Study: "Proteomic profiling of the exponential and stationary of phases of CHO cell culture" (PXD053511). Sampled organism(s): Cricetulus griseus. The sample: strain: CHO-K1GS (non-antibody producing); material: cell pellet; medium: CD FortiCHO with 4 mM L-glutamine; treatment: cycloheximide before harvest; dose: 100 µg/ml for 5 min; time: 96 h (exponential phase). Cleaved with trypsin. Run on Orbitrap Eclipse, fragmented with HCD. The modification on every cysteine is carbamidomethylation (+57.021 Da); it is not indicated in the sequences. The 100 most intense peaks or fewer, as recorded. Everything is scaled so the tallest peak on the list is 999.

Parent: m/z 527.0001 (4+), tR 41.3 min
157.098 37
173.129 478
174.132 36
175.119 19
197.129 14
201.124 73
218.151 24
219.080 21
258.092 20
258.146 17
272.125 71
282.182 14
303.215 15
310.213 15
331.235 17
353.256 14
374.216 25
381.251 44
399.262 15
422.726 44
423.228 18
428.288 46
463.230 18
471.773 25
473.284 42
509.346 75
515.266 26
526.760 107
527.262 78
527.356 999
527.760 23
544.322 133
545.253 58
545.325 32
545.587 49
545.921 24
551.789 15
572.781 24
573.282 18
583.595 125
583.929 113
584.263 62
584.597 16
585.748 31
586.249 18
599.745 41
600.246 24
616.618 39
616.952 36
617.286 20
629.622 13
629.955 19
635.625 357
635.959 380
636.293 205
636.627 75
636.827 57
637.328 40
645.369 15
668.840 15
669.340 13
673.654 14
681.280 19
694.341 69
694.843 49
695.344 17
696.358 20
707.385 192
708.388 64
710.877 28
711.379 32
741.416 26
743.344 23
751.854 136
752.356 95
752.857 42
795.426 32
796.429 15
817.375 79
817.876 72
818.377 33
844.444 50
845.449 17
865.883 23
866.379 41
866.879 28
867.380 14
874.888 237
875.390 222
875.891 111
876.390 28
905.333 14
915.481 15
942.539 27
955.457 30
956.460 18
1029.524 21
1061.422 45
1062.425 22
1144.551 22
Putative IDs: {"SLGVDMDDKDNAHYAVQAR": 0.99}
Precursor error: +3.3 ppm | Explained intensity: 68% | Bond coverage: 16 of 18 | Protein: Nucleolar GTP-binding protein 1 (Gtpbp4, G3GR93) | Taxon: Cricetulus griseus | Residues the ladder does not order: S1-L2, Q17-A18
Fragment ions: 175.119: y1; 374.216: y3; 473.284: y4; 544.322: y5; 707.385: y6; 844.444: y7; 422.726: y7++; 915.481: y8; 1029.524: y9; 515.266: y9++; 1144.551: y10; 572.781: y10++; 636.827: y11++; 694.341: y12++; 463.230: y12+++; 751.854: y13++; 817.375: y14++; 545.253: y14+++; 874.888: y15++; 583.595: y15+++; 616.618: y16+++; 635.625: y17+++; 201.124: b2; 258.146: b3; 743.344: y13-NH3++; 865.883: y15-H2O++; 173.129: a2; 157.098: internal GV; 272.125: internal GVD; 174.132: a2 isotope; 423.228: y7++ isotope; 545.325: y5 isotope; 545.587: y14+++ isotope; 545.921: y14+++ 2nd isotope; 573.282: y10++ isotope; 583.929: y15+++ isotope; 584.263: y15+++ 2nd isotope; 584.597: y15+++ 3rd isotope; 616.952: y16+++ isotope; 617.286: y16+++ 2nd isotope; 635.959: y17+++ isotope; 636.293: y17+++ 2nd isotope; 636.627: y17+++ 3rd isotope; 637.328: y11++ isotope; 694.843: y12++ isotope; 695.344: y12++ 2nd isotope; 708.388: y6 isotope; 752.356: y13++ isotope; 752.857: y13++ 2nd isotope; 817.876: y14++ isotope; 818.377: y14++ 2nd isotope; 845.449: y7 isotope; 866.379: y15-H2O++ isotope; 866.879: y15-H2O++ 2nd isotope; 867.380: y15-H2O++ 3rd isotope; 875.390: y15++ isotope; 875.891: y15++ 2nd isotope; 876.390: y15++ 3rd isotope